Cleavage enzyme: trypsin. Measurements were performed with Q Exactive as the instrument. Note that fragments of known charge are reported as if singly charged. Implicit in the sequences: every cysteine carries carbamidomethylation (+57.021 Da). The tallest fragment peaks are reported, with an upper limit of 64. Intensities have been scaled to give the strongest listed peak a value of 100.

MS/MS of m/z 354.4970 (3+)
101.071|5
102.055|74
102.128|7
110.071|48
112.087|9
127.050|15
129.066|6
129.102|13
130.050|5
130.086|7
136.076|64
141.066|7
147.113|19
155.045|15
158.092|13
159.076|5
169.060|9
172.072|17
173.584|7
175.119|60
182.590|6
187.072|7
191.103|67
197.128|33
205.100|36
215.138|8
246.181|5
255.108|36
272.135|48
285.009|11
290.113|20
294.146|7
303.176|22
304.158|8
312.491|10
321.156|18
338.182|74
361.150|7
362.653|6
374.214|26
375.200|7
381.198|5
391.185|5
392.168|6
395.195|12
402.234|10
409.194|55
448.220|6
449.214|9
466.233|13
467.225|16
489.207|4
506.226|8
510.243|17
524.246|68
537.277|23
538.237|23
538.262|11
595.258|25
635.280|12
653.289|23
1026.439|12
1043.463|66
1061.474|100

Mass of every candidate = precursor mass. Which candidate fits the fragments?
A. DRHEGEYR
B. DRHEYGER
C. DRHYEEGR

Which one? A, DRHEGEYR. Matched b and y ion counts: 11 for A, 8 for B and 5 for C.

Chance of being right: 99%
Peak assignments:
102.055 imm(E)
110.071 imm(H)
112.087 imm(R-NH3)
136.076 imm(Y)
158.092 y1-NH3
159.076 internal EG-CO
169.060 internal EG-H2O
175.119 y1
187.072 internal EG
205.100 b3 2+
255.108 b2-NH3
272.135 b2
321.156 y2-NH3
338.182 y2
362.653 b6 2+
381.198 a3
391.185 b3-H2O
392.168 b3-NH3
409.194 b3
449.214 y3-H2O
467.225 y3
510.243 a4
524.246 y4
538.237 b4
595.258 b5
635.280 y5-H2O
653.289 y5
1061.474 precursor